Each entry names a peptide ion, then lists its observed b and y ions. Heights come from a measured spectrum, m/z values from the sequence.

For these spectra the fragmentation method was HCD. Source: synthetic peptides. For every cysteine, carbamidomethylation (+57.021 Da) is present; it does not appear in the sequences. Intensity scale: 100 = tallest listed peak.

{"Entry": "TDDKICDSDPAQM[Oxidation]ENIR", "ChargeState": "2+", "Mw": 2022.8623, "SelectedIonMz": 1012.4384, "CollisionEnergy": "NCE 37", "ions": [[175.119, 36, "y1"], [217.082, 36, "b2"], [288.203, 12, "y2"], [332.109, 64, "b3"], [402.246, 32, "y3"], [460.204, 40, "b4"], [531.289, 20, "y4"], [573.288, 100, "b5"], [678.324, 4, "y5"], [733.319, 12, "b6"], [806.383, 4, "y6"], [848.345, 4, "b7"], [974.472, 76, "y8"], [1050.404, 12, "b9"], [1176.531, 8, "y10"], [1291.558, 8, "y11"], [1451.589, 12, "y12"]]}

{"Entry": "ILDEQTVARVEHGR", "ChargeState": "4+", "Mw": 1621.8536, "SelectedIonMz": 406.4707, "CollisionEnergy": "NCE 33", "ions": [[175.119, 15, "y1"], [185.103, 2, "y3^2"], [227.175, 10, "b2"], [232.140, 8, "y2"], [308.510, 2, "y8^3"], [342.202, 4, "b3"], [369.199, 28, "y3"], [377.209, 6, "y6^2"], [412.728, 61, "y7^2"], [462.262, 52, "y8^2"], [471.245, 2, "b4"], [498.242, 8, "y4"], [512.786, 100, "y9^2"], [513.783, 15, "b9^2"], [576.815, 72, "y10^2"], [597.310, 10, "y5"], [641.337, 50, "y11^2"], [698.850, 65, "y12^2"], [700.351, 3, "b6"]]}

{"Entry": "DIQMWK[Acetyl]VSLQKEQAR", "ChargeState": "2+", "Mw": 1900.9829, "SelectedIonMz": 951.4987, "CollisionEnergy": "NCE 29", "ions": [[175.119, 9, "y1"], [229.118, 22, "b2"], [246.156, 8, "y2"], [357.177, 100, "b3"], [374.215, 14, "y3"], [488.217, 44, "b4"], [503.257, 17, "y4"], [529.801, 2, "y9^2"], [614.854, 9, "y10^2"], [631.352, 20, "y5"], [674.297, 22, "b5"], [707.894, 22, "y11^2"], [759.411, 24, "y6"], [773.414, 21, "y12^2"], [828.924, 22, "b13^2"], [837.443, 20, "y13^2"], [844.402, 20, "b6"], [872.495, 20, "y7"], [893.985, 6, "y14^2"], [943.471, 23, "b7"], [959.527, 100, "y8"], [1030.503, 2, "b8"], [1058.595, 79, "y9"], [1228.701, 59, "y10"], [1414.780, 35, "y11"], [1528.783, 3, "b12"], [1545.821, 18, "y12"]]}

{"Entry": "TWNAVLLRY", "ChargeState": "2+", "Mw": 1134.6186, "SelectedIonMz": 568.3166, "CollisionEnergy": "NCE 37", "ions": [[182.081, 2, "y1"], [288.134, 62, "b2"], [338.182, 13, "y2"], [402.177, 12, "b3"], [451.266, 15, "y3"], [473.214, 6, "b4"], [564.350, 34, "y4"], [663.419, 29, "y5"], [734.456, 32, "y6"], [848.499, 100, "y7"], [1034.578, 2, "y8"]]}

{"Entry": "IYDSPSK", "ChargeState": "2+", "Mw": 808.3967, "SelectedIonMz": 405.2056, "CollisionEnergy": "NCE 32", "ions": [[147.113, 40, "y1"], [234.145, 26, "y2"], [331.198, 100, "y3"], [418.230, 69, "y4"], [533.257, 52, "y5"], [696.320, 80, "y6"]]}

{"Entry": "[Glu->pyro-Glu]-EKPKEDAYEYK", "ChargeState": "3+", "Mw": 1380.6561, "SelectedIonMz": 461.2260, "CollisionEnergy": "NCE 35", "ions": [[147.113, 52, "y1"], [233.145, 2, "b4^2"], [240.134, 62, "b2"], [297.666, 8, "b5^2"], [301.645, 5, "y4^2"], [310.176, 100, "y2"], [337.187, 13, "b3"], [355.179, 15, "b6^2"], [390.698, 5, "b7^2"], [439.219, 18, "y3"], [465.282, 4, "b4"], [472.230, 3, "b8^2"], [523.245, 13, "y8^2"], [536.751, 1, "b9^2"], [571.772, 21, "y9^2"], [594.325, 6, "b5"], [602.282, 21, "y4"], [673.319, 13, "y5"], [709.352, 4, "b6"], [780.389, 10, "b7"], [788.346, 10, "y6"], [917.389, 16, "y7"], [943.452, 5, "b8"], [1045.484, 7, "y8"], [1072.495, 4, "b9"]]}

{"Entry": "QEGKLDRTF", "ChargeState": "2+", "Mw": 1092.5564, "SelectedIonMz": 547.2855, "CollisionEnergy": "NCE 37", "ions": [[166.086, 56, "y1"], [258.108, 9, "b2"], [267.134, 9, "y2"], [315.130, 5, "b3"], [390.224, 5, "y6^2"], [418.735, 7, "y7^2"], [423.235, 42, "y3"], [464.746, 19, "b8^2"], [651.346, 100, "y5"], [779.441, 12, "y6"], [836.462, 96, "y7"], [965.505, 14, "y8"]]}

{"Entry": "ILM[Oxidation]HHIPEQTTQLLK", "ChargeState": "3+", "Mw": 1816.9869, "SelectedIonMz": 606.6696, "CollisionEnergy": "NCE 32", "ions": [[147.113, 34, "y1"], [187.144, 2, "y3^2"], [227.175, 18, "b2"], [260.197, 19, "y2"], [324.668, 14, "b5^2"], [373.281, 10, "y3"], [374.211, 5, "b3"], [381.210, 13, "b6^2"], [429.736, 4, "b7^2"], [494.258, 9, "b8^2"], [501.340, 7, "y4"], [511.270, 9, "b4"], [529.298, 100, "y9^2"], [558.287, 7, "b9^2"], [585.840, 3, "y10^2"], [602.387, 17, "y5"], [608.811, 4, "b10^2"], [648.329, 82, "b5"], [654.370, 4, "y11^2"], [659.335, 5, "b11^2"], [703.435, 30, "y6"], [722.899, 13, "y12^2"], [723.364, 21, "b12^2"], [761.413, 51, "b6"], [779.906, 6, "b13^2"], [796.417, 19, "y13^2"], [831.493, 35, "y7"], [852.959, 12, "y14^2"], [960.536, 21, "y8"], [987.508, 3, "b8"], [1057.589, 67, "y9"], [1170.673, 6, "y10"], [1307.732, 4, "y11"]]}

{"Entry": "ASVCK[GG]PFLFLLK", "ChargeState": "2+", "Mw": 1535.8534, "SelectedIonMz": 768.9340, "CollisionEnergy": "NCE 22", "ions": [[147.113, 10, "y1"], [159.076, 2, "b2"], [258.145, 2, "b3"], [260.197, 11, "y2"], [373.281, 11, "y3"], [418.175, 11, "b4"], [520.349, 15, "y4"], [560.350, 3, "y8^2"], [582.797, 2, "b9^2"], [633.433, 3, "y5"], [639.339, 6, "b10^2"], [640.365, 89, "y9^2"], [660.313, 59, "b5"], [689.899, 75, "y10^2"], [695.881, 4, "b11^2"], [733.415, 23, "y11^2"], [757.366, 2, "b6"], [780.502, 3, "y6"], [877.555, 100, "y7"], [904.435, 2, "b7"], [1017.519, 11, "b8"], [1119.693, 26, "y8"], [1164.587, 9, "b9"], [1277.671, 11, "b10"], [1279.723, 16, "y9"], [1390.755, 10, "b11"]]}

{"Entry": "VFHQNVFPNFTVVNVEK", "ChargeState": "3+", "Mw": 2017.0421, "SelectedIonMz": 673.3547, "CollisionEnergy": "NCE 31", "ions": [[147.113, 26, "y1"], [276.155, 10, "y2"], [313.656, 5, "b5^2"], [363.190, 11, "b6^2"], [375.224, 9, "y3"], [384.203, 15, "b3"], [436.724, 4, "b7^2"], [489.267, 27, "y4"], [512.262, 15, "b4"], [542.272, 9, "b9^2"], [573.811, 42, "y10^2"], [588.335, 59, "y5"], [626.305, 71, "b5"], [647.346, 8, "y11^2"], [687.404, 57, "y6"], [725.373, 100, "b6"], [788.451, 71, "y7"], [822.420, 6, "b14^2"], [872.441, 84, "b7"], [935.520, 36, "y8"], [1049.563, 28, "y9"], [1083.537, 19, "b9"], [1146.615, 44, "y10"]]}

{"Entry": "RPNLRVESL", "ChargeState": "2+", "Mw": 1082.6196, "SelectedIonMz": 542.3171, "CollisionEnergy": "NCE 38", "ions": [[132.102, 25, "y1"], [219.134, 37, "y2"], [254.161, 12, "b2"], [302.177, 6, "y5^2"], [319.198, 32, "b5^2"], [348.177, 2, "y3"], [368.204, 12, "b3"], [368.732, 4, "b6^2"], [433.254, 38, "b7^2"], [447.245, 5, "y4"], [464.267, 22, "y8^2"], [476.770, 27, "b8^2"], [481.288, 21, "b4"], [603.346, 19, "y5"], [716.430, 10, "y6"], [830.473, 23, "y7"], [927.526, 100, "y8"]]}

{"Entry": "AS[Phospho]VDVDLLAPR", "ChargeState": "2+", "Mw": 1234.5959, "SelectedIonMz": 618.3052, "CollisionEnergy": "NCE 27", "ions": [[175.119, 12, "y1"], [239.043, 6, "b2"], [272.172, 44, "y2"], [343.209, 68, "y3"], [456.293, 38, "y4"], [684.404, 100, "y6"], [783.472, 32, "y7"], [898.499, 67, "y8"], [997.568, 9, "y9"]]}

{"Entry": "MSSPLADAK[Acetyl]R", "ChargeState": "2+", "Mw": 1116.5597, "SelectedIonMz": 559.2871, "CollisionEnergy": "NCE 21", "ions": [[175.119, 3, "y1"], [219.080, 15, "b2"], [306.112, 11, "b3"], [345.224, 2, "y2"], [358.208, 2, "y6^2"], [403.165, 1, "b4"], [406.735, 100, "y7^2"], [416.262, 5, "y3"], [450.251, 85, "y8^2"], [493.767, 6, "y9^2"], [516.249, 5, "b5"], [531.289, 20, "y4"], [587.286, 5, "b6"], [602.326, 23, "y5"], [702.313, 2, "b7"], [715.410, 8, "y6"], [812.462, 57, "y7"], [899.495, 23, "y8"], [943.455, 2, "b9"], [986.527, 16, "y9"]]}